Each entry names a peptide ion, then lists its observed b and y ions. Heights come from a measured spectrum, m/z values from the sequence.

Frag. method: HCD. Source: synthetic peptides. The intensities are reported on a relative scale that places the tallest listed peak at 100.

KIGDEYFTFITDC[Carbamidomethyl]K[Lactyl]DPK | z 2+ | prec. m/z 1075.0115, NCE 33
  [1430.6838:10] (b12)
  [1315.6569:4] (b11)
  [1214.6093:13] (b10)
  [1101.5251:11] (b9)
  [1001.9588:7] (b16++)
  [954.4567:9] (b8)
  [853.4091:6] (b7)
  [706.3406:10] (b6)
  [559.3086:4] (y4)
  [543.2773:6] (b5)
  [414.2347:13] (b4)
  [359.1925:4] (y3)
  [244.1656:100] (y2)
  [242.1863:5] (b2)
  [147.1128:19] (y1)

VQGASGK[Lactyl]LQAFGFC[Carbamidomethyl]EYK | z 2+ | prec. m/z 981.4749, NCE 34
  [310.1761:44] (y2)
  [285.1557:100] (b3)
  [228.1343:66] (b2)
  [147.1128:64] (y1)

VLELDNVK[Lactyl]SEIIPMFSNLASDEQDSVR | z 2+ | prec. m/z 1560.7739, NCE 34
  [1695.7643:100] (y15)
  [1006.4436:18] (y9)
  [935.4065:22] (y8)
  [783.4247:37] (b7)
  [733.3475:28] (y6)
  [684.3563:12] (b6)
  [604.3049:15] (y5)
  [361.2194:45] (y3)
  [342.2024:27] (b3)
  [213.1598:16] (b2)
  [175.1190:23] (y1)

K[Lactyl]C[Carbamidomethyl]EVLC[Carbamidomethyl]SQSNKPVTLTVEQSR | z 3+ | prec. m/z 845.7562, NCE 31
  [1406.6403:16] (b11)
  [1371.7590:3] (y12)
  [1278.5453:2] (b10)
  [1257.7162:5] (y11)
  [1168.0726:2] (y20++)
  [1137.5588:4] (b19++)
  [1129.6212:100] (y10)
  [1073.5295:4] (b18++)
  [1032.5684:5] (y9)
  [974.0018:5] (y17++)
  [933.5000:21] (y8)
  [837.4445:5] (y15++)
  [832.4523:16] (y7)
  [793.9285:5] (y14++)
  [729.8992:4] (y13++)
  [719.3682:29] (y6)
  [686.3832:3] (y12++)
  [629.3617:20] (y11++)
  [618.3206:10] (y5)
  [565.3142:4] (y10++)
  [539.2388:1] (b8++)
  [519.2521:15] (y4)
  [490.1966:1] (b3)
  [390.2096:4] (y3)
  [262.1510:4] (y2)
  [175.1190:36] (y1)